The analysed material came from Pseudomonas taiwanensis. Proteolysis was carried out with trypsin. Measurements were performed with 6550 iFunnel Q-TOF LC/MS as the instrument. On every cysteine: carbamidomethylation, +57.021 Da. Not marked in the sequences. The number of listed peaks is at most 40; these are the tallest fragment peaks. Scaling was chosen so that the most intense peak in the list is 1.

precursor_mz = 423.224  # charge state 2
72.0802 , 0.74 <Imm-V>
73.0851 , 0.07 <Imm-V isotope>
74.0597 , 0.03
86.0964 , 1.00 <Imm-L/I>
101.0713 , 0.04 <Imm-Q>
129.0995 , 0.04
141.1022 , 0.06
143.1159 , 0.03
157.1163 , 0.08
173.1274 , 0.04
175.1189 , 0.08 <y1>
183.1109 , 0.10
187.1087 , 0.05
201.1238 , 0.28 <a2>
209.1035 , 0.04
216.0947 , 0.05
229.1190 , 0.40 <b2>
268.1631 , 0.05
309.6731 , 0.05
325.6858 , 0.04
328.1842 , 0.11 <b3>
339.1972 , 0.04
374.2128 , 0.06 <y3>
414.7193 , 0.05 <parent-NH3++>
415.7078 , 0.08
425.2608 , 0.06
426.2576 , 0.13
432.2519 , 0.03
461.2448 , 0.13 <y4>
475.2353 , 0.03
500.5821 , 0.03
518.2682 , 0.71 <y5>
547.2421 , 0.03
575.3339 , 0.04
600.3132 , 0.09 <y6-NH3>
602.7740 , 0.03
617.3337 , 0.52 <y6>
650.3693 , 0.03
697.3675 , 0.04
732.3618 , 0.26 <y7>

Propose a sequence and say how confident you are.
LDVGSQAR, 99%

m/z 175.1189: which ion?
The ion at m/z 175.1189 is y1, corresponding to the last residue (R), charge 1+.

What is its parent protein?
ATP synthase subunit alpha (atpA, A0ABR6V6X8), residues 20 to 27.